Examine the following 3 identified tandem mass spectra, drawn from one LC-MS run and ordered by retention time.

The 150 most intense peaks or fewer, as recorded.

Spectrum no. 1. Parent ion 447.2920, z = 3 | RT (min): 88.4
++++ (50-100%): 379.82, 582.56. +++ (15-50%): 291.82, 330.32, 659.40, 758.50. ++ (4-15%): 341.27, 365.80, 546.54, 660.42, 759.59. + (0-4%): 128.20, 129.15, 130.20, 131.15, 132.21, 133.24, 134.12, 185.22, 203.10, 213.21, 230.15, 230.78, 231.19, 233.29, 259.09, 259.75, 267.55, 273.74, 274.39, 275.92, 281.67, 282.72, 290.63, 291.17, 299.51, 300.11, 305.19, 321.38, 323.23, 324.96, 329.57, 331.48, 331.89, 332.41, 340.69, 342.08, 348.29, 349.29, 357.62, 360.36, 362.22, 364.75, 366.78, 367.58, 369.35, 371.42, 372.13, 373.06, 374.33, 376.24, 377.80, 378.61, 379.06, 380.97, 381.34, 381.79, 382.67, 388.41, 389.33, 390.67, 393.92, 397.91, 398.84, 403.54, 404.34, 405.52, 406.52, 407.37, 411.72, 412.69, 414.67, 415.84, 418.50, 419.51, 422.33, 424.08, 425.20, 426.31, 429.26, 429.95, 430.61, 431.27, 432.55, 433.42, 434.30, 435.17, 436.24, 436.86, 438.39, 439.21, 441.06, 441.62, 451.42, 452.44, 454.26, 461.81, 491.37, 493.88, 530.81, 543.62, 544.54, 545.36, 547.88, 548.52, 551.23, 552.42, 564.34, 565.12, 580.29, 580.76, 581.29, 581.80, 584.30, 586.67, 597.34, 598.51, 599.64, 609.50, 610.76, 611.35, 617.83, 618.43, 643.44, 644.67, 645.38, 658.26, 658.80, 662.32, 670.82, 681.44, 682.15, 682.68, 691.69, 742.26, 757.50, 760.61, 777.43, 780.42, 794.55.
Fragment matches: y2^2 (291.82), b4^2 (330.32), y3^2 (341.27), b5^2 (379.82), y2 (582.56), b4 (659.40), b4+i (660.42), y3 (681.44), b5 (758.50), b5+i (759.59)
Interpretation: (tmtpro)-GVVVVMK(tmtpro)
P(correct): 90%
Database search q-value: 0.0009
From protein: Large ribosomal subunit protein eL28 (Rpl28, P41105)
Location: 59-65

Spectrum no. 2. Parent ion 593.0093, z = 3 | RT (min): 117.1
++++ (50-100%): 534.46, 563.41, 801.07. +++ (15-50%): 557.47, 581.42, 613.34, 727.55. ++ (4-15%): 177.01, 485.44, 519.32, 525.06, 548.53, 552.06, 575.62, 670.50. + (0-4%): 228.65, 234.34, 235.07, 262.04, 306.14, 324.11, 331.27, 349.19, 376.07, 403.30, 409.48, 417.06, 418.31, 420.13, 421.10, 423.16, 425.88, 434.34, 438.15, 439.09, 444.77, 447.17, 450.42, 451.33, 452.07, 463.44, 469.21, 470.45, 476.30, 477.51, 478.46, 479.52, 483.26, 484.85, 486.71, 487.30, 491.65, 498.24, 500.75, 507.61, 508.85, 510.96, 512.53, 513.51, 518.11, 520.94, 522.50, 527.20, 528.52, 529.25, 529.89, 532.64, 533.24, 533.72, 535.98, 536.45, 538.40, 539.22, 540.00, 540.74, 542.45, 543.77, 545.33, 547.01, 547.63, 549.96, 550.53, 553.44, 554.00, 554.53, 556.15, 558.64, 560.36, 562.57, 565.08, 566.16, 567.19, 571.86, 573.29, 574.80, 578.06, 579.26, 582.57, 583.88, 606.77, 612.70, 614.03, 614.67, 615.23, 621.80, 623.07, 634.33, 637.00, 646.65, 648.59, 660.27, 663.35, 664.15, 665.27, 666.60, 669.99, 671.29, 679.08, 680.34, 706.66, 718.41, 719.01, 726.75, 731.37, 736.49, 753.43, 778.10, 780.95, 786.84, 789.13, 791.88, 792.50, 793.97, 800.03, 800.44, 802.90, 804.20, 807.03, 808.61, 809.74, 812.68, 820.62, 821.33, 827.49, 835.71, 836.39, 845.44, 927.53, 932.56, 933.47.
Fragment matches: y2 (177.01), b2^2 (425.88), b3^2 (483.26), y5 (552.06), b5^2 (613.34), b6^2 (670.50), b7^2 (727.55), b8^2 (801.07)
Interpretation: (tmtpro)-LK(tmtpro)DFLNNFSA
P(correct): 99%
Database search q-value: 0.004
From protein: Lysophospholipase D GDPD1 (Gdpd1, Q9CRY7)
Location: 305-314

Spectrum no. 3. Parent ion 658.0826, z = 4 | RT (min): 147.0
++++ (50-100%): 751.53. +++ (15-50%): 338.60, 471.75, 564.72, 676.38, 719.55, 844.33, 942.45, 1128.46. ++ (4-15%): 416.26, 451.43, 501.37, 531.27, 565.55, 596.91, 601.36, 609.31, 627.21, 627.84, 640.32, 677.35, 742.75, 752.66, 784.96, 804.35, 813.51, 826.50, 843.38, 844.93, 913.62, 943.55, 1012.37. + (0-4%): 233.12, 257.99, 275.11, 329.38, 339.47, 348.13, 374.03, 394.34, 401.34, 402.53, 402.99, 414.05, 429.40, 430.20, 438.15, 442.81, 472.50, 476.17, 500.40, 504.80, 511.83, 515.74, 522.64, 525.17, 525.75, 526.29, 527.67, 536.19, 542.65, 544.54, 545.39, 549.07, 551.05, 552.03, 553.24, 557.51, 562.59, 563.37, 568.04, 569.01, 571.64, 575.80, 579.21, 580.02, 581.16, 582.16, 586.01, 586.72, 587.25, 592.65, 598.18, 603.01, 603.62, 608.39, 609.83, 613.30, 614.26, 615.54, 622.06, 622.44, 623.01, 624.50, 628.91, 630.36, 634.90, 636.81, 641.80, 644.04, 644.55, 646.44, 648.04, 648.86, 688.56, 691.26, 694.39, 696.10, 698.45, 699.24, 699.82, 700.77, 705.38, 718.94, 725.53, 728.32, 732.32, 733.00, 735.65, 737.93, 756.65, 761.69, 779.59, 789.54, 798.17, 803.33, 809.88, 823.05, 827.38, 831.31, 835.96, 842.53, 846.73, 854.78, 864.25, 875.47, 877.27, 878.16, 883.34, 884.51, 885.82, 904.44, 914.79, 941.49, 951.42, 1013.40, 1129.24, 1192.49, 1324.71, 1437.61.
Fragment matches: y6^2 (338.60), y4 (416.26), b5^2 (471.75), y10^2 (531.27), b2-H2O (563.37), b6^2 (564.72), y5 (579.21), y5+i (580.02), b2 (581.16), y11^2 (596.91), y6 (676.38), y6+i (677.35), b9^2 (719.55), y14^2 (751.53), b10^2 (784.96), y7 (804.35), b11^2 (813.51), b4 (843.38), y15^2 (844.33), b12^2 (878.16), b13^2 (913.62), b5 (942.45), b5+i (943.55), b6 (1128.46), b9 (1437.61)
Interpretation: (tmtpro)-EFFDVWPVLMGEAQPYSGPR
P(correct): 99%
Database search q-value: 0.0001
From protein: Rod cGMP-specific 3',5'-cyclic phosphodiesterase subunit beta (Pde6b, P23440)
Location: 285-304

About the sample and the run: The origin of the sample is Mus musculus. Conditions of this sample: material: retina; mixed conditions: nine mouse strains at 4, 12 and 18 months, both sexes, plus pooled carrier channel. Peptides were generated by digestion with trypsin. Fragmentation: CID; instrument: Orbitrap Eclipse. Fragment masses are of low resolution, good to about 0.5 m/z.